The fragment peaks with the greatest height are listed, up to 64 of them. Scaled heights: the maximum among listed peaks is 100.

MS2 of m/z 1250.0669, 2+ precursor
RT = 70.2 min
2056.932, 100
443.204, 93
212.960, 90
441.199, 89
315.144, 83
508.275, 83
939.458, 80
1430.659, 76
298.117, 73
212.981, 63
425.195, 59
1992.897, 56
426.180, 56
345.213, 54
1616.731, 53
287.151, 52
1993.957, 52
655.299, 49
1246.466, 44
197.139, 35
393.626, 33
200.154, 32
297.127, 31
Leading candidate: QWQPDVEWAEQYGGAVM[Oxidation]YPTK
Probability correct: 90%
Competing matches: none in contention
Theoretical neutral mass: 2498.1213 Da
Precursor error: -0.8 ppm
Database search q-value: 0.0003
Neutral mass: 2498.119 Da
Order not shown by the fragments: Q1-W2, P4-E7, A9-Y12, G13-M17, P19-K21
Fragment matches: 2056.93 y18+, 443.20 b3+, 441.20 internal-PDVE, 315.14 b2+, 508.28 y4+, 939.46 y9+, 1430.66 y13+, 298.12 b2-NH3+, 425.20 b3-H2O+, 426.18 b3-NH3+, 345.21 y3+, 1616.73 y14+, 287.15 a2+

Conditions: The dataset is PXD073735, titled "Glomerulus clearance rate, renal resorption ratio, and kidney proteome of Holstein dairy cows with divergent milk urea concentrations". Species of origin: Bos taurus. Conditions of this sample: strain: German Holstein; material: kidney cortex and medulla; medium: total mixed ration, 15% crude protein. Digested with trypsin. MS used: Q Exactive HF.